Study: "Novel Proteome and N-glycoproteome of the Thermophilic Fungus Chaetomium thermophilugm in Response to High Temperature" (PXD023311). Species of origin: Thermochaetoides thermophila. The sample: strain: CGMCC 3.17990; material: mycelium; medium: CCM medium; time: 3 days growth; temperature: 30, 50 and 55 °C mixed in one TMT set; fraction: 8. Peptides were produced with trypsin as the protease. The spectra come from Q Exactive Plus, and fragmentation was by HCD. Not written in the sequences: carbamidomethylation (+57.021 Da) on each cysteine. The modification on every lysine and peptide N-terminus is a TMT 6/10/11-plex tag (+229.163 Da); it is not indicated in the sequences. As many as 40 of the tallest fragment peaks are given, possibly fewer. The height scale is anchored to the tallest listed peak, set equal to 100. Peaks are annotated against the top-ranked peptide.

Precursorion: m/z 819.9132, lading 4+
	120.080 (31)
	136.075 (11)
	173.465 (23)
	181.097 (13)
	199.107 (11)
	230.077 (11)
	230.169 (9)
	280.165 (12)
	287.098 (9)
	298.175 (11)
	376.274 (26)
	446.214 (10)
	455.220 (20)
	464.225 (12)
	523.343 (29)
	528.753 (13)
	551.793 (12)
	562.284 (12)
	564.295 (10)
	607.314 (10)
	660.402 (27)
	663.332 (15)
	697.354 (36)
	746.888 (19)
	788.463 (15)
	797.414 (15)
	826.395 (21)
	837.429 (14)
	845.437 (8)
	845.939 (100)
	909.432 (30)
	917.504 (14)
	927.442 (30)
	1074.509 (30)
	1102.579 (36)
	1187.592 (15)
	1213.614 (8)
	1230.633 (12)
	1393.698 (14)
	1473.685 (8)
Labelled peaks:
y1 +K	376.274
y2 +F	523.343
y3 +H	660.402
y4 +Q	788.463
y5 +E	917.504
y7 +GQ	1102.579
y7++	551.793
y8 +Q	1230.633
y9 +Y	1393.698
y9++	697.354
y10++ +V	746.888
y11++ +T	797.414
y12++ +P	845.939
y12+++	564.295
b3 +NAM[Oxidation]	562.284
b4 +T	663.332
b5 +Y	826.395
b6 +T	927.442
b7 +F	1074.509
b8 +L	1187.592
b11 +NDG	1473.685
y8-NH3	1213.614
y8-NH3++	607.314
y12-NH3++	837.429
b6-H2O	909.432
int(PT-H2O)	181.097
int(PT)	199.107
int(ND)	230.077
int(PTV-H2O)	280.165
int(NDG)	287.098
int(PTV)	298.175
immonium F	120.080
immonium Y	136.075
tag ion	230.169
Rank 1: NAM[Oxidation]TYTFLNDGIPTVYQGQEQHFK
Match confidence: very strong, 99%
Formula: C142[13C]8H224N34[15N]2O44S; Theoretical neutral mass: 3275.6327 Da; Mass error: -2.7 ppm; Bonds covered: 18 of 23; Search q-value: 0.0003; Protein match: alpha-amylase (CTHT_0020660, G0S3D9); Organism: Chaetomium thermophilum; Measured neutral mass: 3275.624 Da